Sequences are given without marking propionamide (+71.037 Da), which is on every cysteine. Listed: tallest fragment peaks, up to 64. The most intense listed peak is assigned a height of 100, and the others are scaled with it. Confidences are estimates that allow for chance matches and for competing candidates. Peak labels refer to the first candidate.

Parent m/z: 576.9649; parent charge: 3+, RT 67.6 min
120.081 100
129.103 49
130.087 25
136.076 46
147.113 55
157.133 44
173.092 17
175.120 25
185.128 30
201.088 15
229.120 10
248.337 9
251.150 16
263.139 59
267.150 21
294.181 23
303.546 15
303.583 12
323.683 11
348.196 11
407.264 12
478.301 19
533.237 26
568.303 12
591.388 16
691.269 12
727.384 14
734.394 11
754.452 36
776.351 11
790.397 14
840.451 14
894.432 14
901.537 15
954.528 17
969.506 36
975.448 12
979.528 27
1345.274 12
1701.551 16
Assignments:
147.113 y1
294.181 y2
407.264 y3
478.301 y4
591.388 y5
754.452 y6
954.528 y8
727.384 y12 2+
533.237 b4
975.448 b8
129.103 y1-H2O
130.087 y1-NH3
157.133 int. LA-CO
173.092 int. EA-CO
185.128 int. LA
201.088 int. EA
120.081 imm F
136.076 imm Y
Matches: {"M[+15.9949]KQELEAEYLAIFK": "almost certain"}
Molecular formula: C79H125N17O24S
Matched intensity: 59%
Backbone bonds with an ion: 9 of 13
Protein: Sorting nexin 6 (SNX6, A0AAA9TVM3)
Residues: 173-186
Organism: Bos taurus
Neutral mass: 1727.873 Da

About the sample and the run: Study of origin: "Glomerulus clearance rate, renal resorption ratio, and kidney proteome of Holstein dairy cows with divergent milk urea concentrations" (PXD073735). The sample originates from Bos taurus. The sample: strain: German Holstein; material: kidney cortex and medulla; medium: total mixed ration, 15% crude protein. Enzyme used for proteolysis: trypsin. Acquired on Q Exactive HF.